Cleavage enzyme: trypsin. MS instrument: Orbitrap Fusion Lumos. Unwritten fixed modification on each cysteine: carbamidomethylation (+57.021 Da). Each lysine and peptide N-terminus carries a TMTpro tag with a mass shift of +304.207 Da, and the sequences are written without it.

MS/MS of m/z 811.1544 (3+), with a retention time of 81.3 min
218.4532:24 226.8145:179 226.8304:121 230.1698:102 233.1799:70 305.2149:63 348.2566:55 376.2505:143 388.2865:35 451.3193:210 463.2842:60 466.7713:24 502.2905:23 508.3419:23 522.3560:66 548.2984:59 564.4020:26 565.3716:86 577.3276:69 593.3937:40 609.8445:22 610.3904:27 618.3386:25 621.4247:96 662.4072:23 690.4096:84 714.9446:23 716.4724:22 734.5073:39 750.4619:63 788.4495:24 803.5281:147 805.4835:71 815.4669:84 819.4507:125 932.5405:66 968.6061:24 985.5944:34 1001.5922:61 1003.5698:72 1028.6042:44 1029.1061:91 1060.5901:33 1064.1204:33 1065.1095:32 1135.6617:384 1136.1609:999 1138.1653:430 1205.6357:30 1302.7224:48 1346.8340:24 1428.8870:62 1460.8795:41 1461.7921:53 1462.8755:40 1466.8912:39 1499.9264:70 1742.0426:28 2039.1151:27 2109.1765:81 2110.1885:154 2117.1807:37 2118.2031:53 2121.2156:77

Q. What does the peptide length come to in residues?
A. Its length is 18 residues.

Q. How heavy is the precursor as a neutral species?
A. Using (m/z − 1.00728) × 3, the mass is 2430.441 Da.

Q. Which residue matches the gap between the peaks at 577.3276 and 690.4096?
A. The two peaks differ by 113.0820; this matches leucine or isoleucine (L/I), residue mass 113.0841.

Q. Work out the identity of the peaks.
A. 451.3193: y1+ +K; 522.3560: y2+ +A; 593.3937: y3+ +A; 803.5281: y5+ +PL; 565.3716: y8++ +GIR; 1428.8870: y11+ +GLE; 714.9446: y11++; 1499.9264: y12+ +A; 750.4619: y12++; 1742.0426: y14+ +EL; 1028.6042: y17++ +SNL; 376.2505: b1+ +A; 463.2842: b2+ +S; 577.3276: b3+ +N; 690.4096: b4+ +L; 819.4507: b5+ +E; 932.5405: b6+ +L; 1003.5698: b7+ +A; 1060.5901: b8+ +G; 1302.7224: b10+ +LE; 348.2566: a1+; 805.4835: precursor-NH3+++; 305.2149: tag ion; 1029.1061: y17++ isotope

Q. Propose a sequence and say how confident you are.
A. ASNLELAGLEGIRPLAAK (0.99)
Probable co-eluting peptide: AGDIGAVIGLK (2+), giving 548.2984: b3+; 564.4020: y2+; 621.4247: y3+; 734.5073: y4+; 1001.5922: b8+